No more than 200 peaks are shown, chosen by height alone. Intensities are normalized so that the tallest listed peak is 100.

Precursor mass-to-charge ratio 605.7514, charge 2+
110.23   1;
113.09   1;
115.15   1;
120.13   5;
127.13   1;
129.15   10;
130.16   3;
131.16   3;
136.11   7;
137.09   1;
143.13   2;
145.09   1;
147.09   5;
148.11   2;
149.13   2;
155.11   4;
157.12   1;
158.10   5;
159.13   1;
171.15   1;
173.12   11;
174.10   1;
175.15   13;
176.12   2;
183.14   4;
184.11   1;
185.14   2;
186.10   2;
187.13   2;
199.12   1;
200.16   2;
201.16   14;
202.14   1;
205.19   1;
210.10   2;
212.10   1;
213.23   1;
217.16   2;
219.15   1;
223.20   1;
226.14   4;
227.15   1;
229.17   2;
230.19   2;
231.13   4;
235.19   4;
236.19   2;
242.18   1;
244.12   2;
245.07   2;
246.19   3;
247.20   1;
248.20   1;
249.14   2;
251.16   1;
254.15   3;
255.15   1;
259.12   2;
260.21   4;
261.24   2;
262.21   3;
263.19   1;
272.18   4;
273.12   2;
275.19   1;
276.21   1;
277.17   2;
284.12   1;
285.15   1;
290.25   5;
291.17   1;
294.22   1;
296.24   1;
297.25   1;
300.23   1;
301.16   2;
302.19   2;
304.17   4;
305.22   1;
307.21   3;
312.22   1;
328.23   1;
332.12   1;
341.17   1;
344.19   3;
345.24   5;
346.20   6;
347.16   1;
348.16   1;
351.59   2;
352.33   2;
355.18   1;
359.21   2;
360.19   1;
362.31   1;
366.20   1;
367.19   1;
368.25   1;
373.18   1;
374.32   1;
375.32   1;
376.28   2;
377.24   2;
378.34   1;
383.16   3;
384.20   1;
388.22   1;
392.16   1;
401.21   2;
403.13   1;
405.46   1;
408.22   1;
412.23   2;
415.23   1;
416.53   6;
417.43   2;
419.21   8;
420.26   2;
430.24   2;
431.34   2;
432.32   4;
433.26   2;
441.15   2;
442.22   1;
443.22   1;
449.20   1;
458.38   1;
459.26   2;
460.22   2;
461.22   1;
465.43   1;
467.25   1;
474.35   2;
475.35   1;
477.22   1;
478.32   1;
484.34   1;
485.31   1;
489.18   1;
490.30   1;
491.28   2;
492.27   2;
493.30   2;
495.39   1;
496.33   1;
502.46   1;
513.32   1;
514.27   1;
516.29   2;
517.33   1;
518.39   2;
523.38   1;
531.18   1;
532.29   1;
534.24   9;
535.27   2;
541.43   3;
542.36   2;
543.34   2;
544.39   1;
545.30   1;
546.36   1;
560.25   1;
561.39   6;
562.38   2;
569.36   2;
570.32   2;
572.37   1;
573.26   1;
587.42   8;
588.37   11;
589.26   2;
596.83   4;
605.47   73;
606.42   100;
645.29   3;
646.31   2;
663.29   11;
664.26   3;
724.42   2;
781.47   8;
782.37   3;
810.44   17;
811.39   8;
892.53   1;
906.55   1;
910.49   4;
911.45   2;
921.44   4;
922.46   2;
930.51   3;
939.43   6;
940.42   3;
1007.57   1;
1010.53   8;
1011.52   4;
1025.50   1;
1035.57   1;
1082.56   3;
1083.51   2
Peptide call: EAAEFEDEDR - secure, 99%
Modifications: none | Molecular formula: C49H71N13O23 | Calculated mass: 1209.4786 Da | Mass error: +8.0 ppm | Share of listed intensity explained: 24% | Backbone bonds with an ion: 9 of 9 | Source protein: Glucose-regulated protein 78, putative (Tb11.02.5450, Q384Q5) | Organism: Trypanosoma brucei | Measured neutral mass: 1209.488 Da | Residues the ladder does not order: none
Labelled peaks:
| m/z | ion |
|---|---|
| 810.44 | y6 |
| 201.16 | b2 |
| 175.15 | y1 |
| 663.29 | y5 |
| 173.12 | a2 |
| 534.24 | y4 |
| 1010.53 | y8 |
| 419.21 | y3 |
| 811.39 | y6 M+1 |
| 939.43 | y7 |
| 120.13 | immonium F |
| 290.25 | y2 |
| 1011.52 | y8 M+1 |
| 272.18 | b3 |
| 183.14 | b2-H2O |
| 921.44 | b8 |
| 596.83 | prec-H2O 2+ |
| 940.42 | y7 M+1 |
| 664.26 | y5 M+1 |
| 254.15 | b3-H2O |
| 541.43 | y9 2+ |
| 645.29 | y5-H2O |
| 383.16 | b4-H2O |
| 420.26 | y3 M+1 |
| 535.27 | y4 M+1 |
| 922.46 | b8 M+1 |
| 244.12 | a3 |
| 516.29 | y4-H2O |
| 401.21 | b4 |
| 373.18 | a4 |
| 157.12 | y1-H2O |

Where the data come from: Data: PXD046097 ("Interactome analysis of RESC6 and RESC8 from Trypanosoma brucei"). Origin (species): Trypanosoma brucei. Cleaved with trypsin. These are HCD spectra acquired on Orbitrap Fusion Lumos. The fragment scans are low resolution (about ±0.5 m/z).